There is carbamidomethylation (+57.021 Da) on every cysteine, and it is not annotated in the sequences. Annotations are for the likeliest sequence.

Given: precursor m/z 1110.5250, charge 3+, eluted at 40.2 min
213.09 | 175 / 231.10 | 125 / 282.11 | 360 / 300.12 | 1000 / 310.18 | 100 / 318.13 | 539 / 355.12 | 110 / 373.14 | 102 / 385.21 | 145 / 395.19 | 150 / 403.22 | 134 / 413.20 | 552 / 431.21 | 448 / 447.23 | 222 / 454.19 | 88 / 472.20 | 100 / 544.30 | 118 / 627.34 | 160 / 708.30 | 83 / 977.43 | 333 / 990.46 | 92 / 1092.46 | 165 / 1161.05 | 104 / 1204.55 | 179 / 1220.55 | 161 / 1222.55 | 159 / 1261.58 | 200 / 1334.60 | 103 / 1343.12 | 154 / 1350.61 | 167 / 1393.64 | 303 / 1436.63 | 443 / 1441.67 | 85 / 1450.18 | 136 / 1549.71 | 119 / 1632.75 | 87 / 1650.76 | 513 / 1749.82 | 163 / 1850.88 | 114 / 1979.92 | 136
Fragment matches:
310.18,y2 +YK
447.23,y3 +H
977.43,y8
1092.46,y9 +D
1220.55,y10 +K
1436.63,y12 +SE
1549.71,y13 +I
1650.76,y14 +T
1749.82,y15 +V
1850.88,y16 +T
1979.92,y17 +E
990.46,y17^2+
1161.05,y21^2+
1261.58,y23^2+ +NS
1343.12,y24^2+ +Y
1393.64,y25^2+ +T
1450.18,y26^2+ +I
231.10,b2 +[Acetyl]-TS
318.13,b3 +S
431.21,b4 +I
544.30,b5 +I
1632.75,y14-H2O
1334.60,y24-NH3^2+
1441.67,y26-NH3^2+
213.09,b2-H2O
300.12,b3-H2O
413.20,b4-H2O
627.34,b6-H2O
403.22,a4
Leading candidate: [Acetyl]-TSSIITYNSGNAVETVTISEKDGQETDHYK, probability 0.90
Modified residues: acetylation on the N-terminus | Monoisotopic mass: 3328.5583 Da | Mass error: -1.5 ppm | Neutral mass: 3328.553 Da | Residues the ladder does not order: T1-S2, N8-S9, G10-V13, S19-E20, G23-D27, Y29-K30

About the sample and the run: Sample origin: Prevotella intermedia ATCC 25611 = DSM 20706. Conditions of this sample: strain: ATCC 25611. Enzyme used for proteolysis: trypsin. Instrument | Orbitrap Fusion Lumos.